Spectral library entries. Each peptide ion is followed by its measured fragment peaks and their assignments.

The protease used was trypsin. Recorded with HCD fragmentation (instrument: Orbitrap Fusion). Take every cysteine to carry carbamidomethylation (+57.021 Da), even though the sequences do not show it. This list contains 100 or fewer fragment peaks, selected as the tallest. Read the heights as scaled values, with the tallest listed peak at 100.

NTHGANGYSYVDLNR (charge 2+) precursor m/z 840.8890
147.112;29.1
149.485;11.3
149.494;25.7
149.503;31.3
149.513;66.1
149.523;33.5
149.532;25.0
149.541;12.4
149.549;11.5
171.112;17.2
173.462;71.3
175.118;50.1 y1
185.128;11.2
195.087;23.7
197.128;11.2
199.180;74.1
200.139;17.7
201.122;20.1
212.103;12.4
214.118;16.5
215.138;26.7
216.097;14.4 b2
227.175;52.0
228.134;11.6
235.144;11.7
239.114;11.7
243.133;29.8
244.092;12.3
251.102;12.7
254.149;19.1
272.172;11.3
284.197;13.7
291.119;25.7
298.199;17.1
303.213;13.7
309.130;11.8
317.135;21.8
335.146;23.2 b3-H2O
353.157;20.2 b3
357.176;14.3
359.192;28.1
367.233;31.9
383.264;13.4
385.243;11.7
386.202;12.1
398.239;12.1
402.245;52.5 y3
410.177;14.7 b4
423.322;26.4
456.207;11.3
482.333;18.3
489.278;16.1
517.272;11.5 y4
616.340;13.4 y5
644.281;16.3
701.835;11.2
726.340;13.9
726.834;14.9
729.416;11.3
733.344;46.1 y13^2+
734.846;24.2
735.349;27.8
745.382;27.6
754.369;13.0
822.384;13.1
833.400;14.8
833.884;13.6
834.384;28.4
838.411;36.1
838.543;24.6
845.342;11.2
846.405;21.7
866.433;26.7 y7
917.441;30.2
945.431;13.2
1028.466;13.4
1046.485;74.3
1066.459;24.9
1068.457;14.5
1086.521;25.2 y9
1090.527;14.9
1163.476;11.6
1180.502;43.2
1200.558;27.1 y10
1217.591;22.0
1219.572;13.1
1271.595;21.8 y11
1273.612;34.2
1274.600;11.9
1275.610;17.3
1277.585;12.8
1294.603;11.7
1309.663;15.4
1310.646;15.1
1328.619;100.0 y12
1332.633;61.3
1380.608;21.5
1434.636;12.0
1451.664;20.4
1465.675;12.4 y13
Estimated confidence: confident

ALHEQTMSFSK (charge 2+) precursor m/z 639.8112
120.081;17.3 immonium F
126.091;3.8
129.102;75.2 y1-H2O
130.086;15.9 y1-NH3
136.076;15.7
143.118;4.0
145.097;8.9
147.113;29.3 y1
157.097;3.6
157.133;12.8 a2
171.113;9.4
173.092;6.3
173.128;5.3
173.464;13.7
175.119;13.1
183.149;4.1
185.128;5.6 b2
187.071;3.8
187.144;5.3
197.164;3.3
199.107;8.5
201.123;5.9
207.113;3.3
214.086;11.7
215.139;16.2
216.134;4.5 y2-H2O
218.150;3.5
219.079;3.4
228.098;4.3
228.134;3.8
230.077;5.4
234.144;21.6 y2
239.114;5.0
240.134;3.7
242.186;4.3
243.134;16.1
244.092;4.7
249.098;4.9
249.159;4.5
251.150;6.2
258.144;5.6
265.119;3.4
267.108;11.4
272.171;100.0
275.171;5.0
300.155;5.8
304.176;8.6 b3-H2O
322.187;30.1 b3
341.254;4.0
380.191;3.9 internal-LHE
381.213;5.5 y3
429.197;3.7
429.245;4.4
451.229;8.9 b4
468.245;8.0 y4
547.749;48.9 y9^2+
550.257;16.6
579.287;5.4 b5
589.272;7.2
592.325;5.4
599.283;3.9 y5
604.289;6.6 y10^2+
622.292;3.9
630.802;4.6 precursor-H2O^2+
631.306;6.7 precursor-H2O^2+ isotope
631.834;3.3
637.354;5.2
637.822;7.6
647.335;6.5
675.365;4.0
680.334;3.3 b6
699.402;3.5
700.332;7.4 y6
739.364;6.5
788.352;4.4
811.368;4.8 b7
828.390;11.5 y7
844.412;4.7
852.443;4.8
857.467;3.6
880.399;3.6 b8-H2O
886.432;3.4
901.489;3.8
906.448;4.1
935.421;7.4
939.416;4.0 y8-H2O
957.430;26.4 y8
960.440;5.6
962.447;7.3
964.382;4.8
974.510;6.2
979.438;7.3
983.428;7.4
1004.500;20.1
1033.505;6.8
1034.490;14.2
1038.508;18.5
1080.483;7.4
1094.487;7.2 y9
1167.552;3.7
Estimated confidence: confident

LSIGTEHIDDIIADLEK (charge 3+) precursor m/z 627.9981
157.097;31.9
157.133;14.8
159.091;15.8
163.111;10.8
169.097;13.8
169.133;12.4
171.113;12.4
171.149;22.7
173.128;53.2 a2
173.464;61.2
175.119;20.0
183.112;12.6 b2-H2O
183.149;16.7
185.128;11.9
185.165;19.5
186.123;48.9
187.144;14.9
190.137;16.7
197.128;15.4
199.180;57.7
201.123;72.0 b2
204.134;13.4
207.112;16.9
211.144;13.0
213.159;12.8
214.118;27.4
215.139;30.2
219.112;12.2
219.149;15.3
226.118;10.7
227.175;20.6
229.118;22.6
233.164;13.2
235.108;18.2
243.134;21.2
246.181;11.4
247.144;21.1
258.145;40.2 y2-H2O
260.197;11.0
263.139;42.4
268.155;33.4
271.140;15.1
275.207;29.8
276.155;12.1 y2
288.203;11.0
335.698;20.1
342.202;24.8 internal-DII
384.224;88.1
489.303;15.3
503.319;14.8
504.268;14.6 y4
538.264;12.2
575.302;20.3 y5
590.351;33.9
612.380;12.5
641.336;17.8 y11^2+
670.388;34.1
673.424;24.0
688.386;12.6 y6
703.434;33.0
731.425;24.8
745.409;12.7
746.912;15.8
761.440;14.6
767.440;83.4
774.471;34.9
784.893;41.9 y14^2+
799.397;11.3
800.398;12.1
802.457;17.7
830.511;15.9
832.935;10.6
833.451;40.7 b8-H2O
836.429;30.7
841.433;30.2 y15^2+
843.420;11.4
858.490;18.1
861.449;36.7
874.517;20.2
881.405;15.7
884.951;39.8 y16^2+
885.453;47.9 y16^2+ isotope
887.534;50.3
889.957;100.0
915.545;14.8
921.540;23.1
930.567;11.3
936.487;17.0
946.538;31.1
956.504;11.5
994.488;10.5
1000.616;24.6
1027.508;44.2
1031.523;22.5 y9
1059.615;10.5
1060.624;38.0
1116.641;51.9
1144.604;16.5 y10
1187.679;38.9
1258.718;35.3
Estimated confidence: confident

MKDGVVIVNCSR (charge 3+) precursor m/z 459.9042
120.081;22.4
129.066;7.7
129.102;82.2
130.065;8.9
130.086;18.0
133.043;26.5 immonium C(cam)
136.076;77.0
141.066;22.3
143.118;100.0
147.113;28.8
157.134;8.5
158.092;14.0 y1-NH3
159.076;12.4
159.092;18.4
171.113;18.4
173.128;42.1
175.119;43.6 y1
183.113;15.9
183.149;34.4
185.165;32.6
186.087;19.4
187.071;14.4
187.108;12.3
187.144;8.9
197.128;15.5
199.180;13.7
201.123;76.5
209.103;7.9
211.144;11.3
213.160;11.2
214.119;8.0
215.139;46.4
218.059;9.8
229.118;13.6
232.140;15.8
233.092;8.5
234.145;15.8
244.129;9.2
244.166;11.1
249.160;9.1
257.125;12.5 b5-H2O^2+
261.158;10.8
272.124;16.7
278.114;7.4
279.160;7.4
286.140;10.6
298.140;9.5
301.670;7.7
315.682;11.3
319.690;14.5
331.209;16.0
333.188;8.1
333.213;10.7
336.687;39.2
341.018;11.6
358.172;10.9
359.029;15.3
369.177;14.5
371.193;13.2
387.188;10.1
422.182;19.0 y3
429.089;17.4
432.256;8.6
444.293;7.4
462.231;49.4
468.247;7.9
474.270;11.4
486.266;7.5
492.738;7.7
499.288;7.5
501.315;49.4
519.198;13.2 y4-NH3
521.248;20.8
531.259;15.1 b5
533.304;11.0
536.224;87.8 y4
540.238;15.5
542.244;9.0
575.315;17.5
586.367;11.2
592.257;13.6
601.264;20.0
602.332;10.0 a6
630.330;25.4 b6
635.293;74.3 y5
638.373;25.2
639.307;14.7
641.313;7.4
646.413;20.3
657.405;10.1
672.367;52.1
687.378;40.7
709.351;10.0
709.411;13.5
728.441;10.1
743.416;18.6 b7
748.377;21.3 y6
760.456;12.0
785.415;10.8
824.437;14.3
Estimated confidence: confident